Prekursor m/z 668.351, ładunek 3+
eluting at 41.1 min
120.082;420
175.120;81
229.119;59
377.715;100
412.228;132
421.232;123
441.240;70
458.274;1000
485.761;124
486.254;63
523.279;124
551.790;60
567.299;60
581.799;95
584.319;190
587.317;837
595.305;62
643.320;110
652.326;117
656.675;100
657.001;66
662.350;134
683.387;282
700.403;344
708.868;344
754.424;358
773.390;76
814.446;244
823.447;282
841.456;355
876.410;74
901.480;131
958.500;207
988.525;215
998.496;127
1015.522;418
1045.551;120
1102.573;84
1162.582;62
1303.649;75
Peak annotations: [(175.120, "y1"), (458.274, "y4"), (587.317, "y5"), (700.403, "y6"), (814.446, "y7"), (901.480, "y8"), (958.500, "y9"), (1015.522, "y10"), (1162.582, "y11"), (581.799, "y11++"), (584.319, "b5"), (683.387, "b6"), (754.424, "b7"), (377.715, "b7++"), (841.456, "b8"), (421.232, "b8++"), (988.525, "b9"), (1045.551, "b10"), (523.279, "b10++"), (1102.573, "b11"), (551.790, "b11++"), (595.305, "b12++"), (1303.649, "b13"), (652.326, "b13++"), (708.868, "b14++"), (773.390, "b15++"), (998.496, "y10-NH3"), (823.447, "b8-H2O"), (412.228, "b8-H2O++"), (485.761, "b9-H2O++"), (486.254, "b9-NH3++"), (643.320, "b13-H2O++"), (662.350, "prec-H2O+++"), (229.119, "int EV"), (120.082, "imm F")]
Best hit: RQLGEVASFGGSNIEPSVR
Estimated confidence: 99%
PTMs: none
Elemental formula: C85H139N27O29
Theoretical neutral mass: 2002.0232 Da
Explained intensity: 95%
Backbone bonds with an ion: 12 of 18
Organism: Homo sapiens

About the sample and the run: In terms of species, the sample is from Homo sapiens. Fragmentation: HCD.